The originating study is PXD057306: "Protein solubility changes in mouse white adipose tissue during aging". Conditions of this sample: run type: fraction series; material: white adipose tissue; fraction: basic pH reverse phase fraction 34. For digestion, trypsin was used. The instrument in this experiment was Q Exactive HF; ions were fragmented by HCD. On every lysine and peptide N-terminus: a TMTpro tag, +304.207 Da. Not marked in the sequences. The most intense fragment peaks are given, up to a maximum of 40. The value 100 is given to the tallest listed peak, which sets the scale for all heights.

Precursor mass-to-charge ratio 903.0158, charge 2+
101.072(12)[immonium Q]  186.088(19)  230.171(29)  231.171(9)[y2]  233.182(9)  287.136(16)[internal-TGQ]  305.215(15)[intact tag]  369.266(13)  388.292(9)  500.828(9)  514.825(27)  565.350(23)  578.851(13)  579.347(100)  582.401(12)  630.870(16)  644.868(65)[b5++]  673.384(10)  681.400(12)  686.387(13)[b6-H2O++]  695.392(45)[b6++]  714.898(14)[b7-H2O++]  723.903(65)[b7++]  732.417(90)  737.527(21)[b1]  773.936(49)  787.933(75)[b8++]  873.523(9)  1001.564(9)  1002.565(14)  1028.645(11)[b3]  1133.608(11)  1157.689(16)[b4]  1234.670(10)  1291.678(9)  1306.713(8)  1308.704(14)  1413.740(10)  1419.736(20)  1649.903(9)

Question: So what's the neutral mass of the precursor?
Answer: In daltons, 1804.017, from (m/z − 1.00728) × 2.

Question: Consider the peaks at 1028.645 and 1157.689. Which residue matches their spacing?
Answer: They sit 129.044 apart, and that matches glutamate (E) (residue mass 129.043).

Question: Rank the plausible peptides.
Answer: KYQEMTGQVL
Chance of being right: 0.99
Other possibilities: none close

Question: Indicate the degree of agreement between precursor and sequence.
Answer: From the calculated m/z, 903.0098, an error of +6.7 ppm follows.

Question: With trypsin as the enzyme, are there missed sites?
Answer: Uncut after K1; total 1.

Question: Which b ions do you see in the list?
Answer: b1, b3, b4, b5, b6, b7 and b8.

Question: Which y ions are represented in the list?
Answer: y2.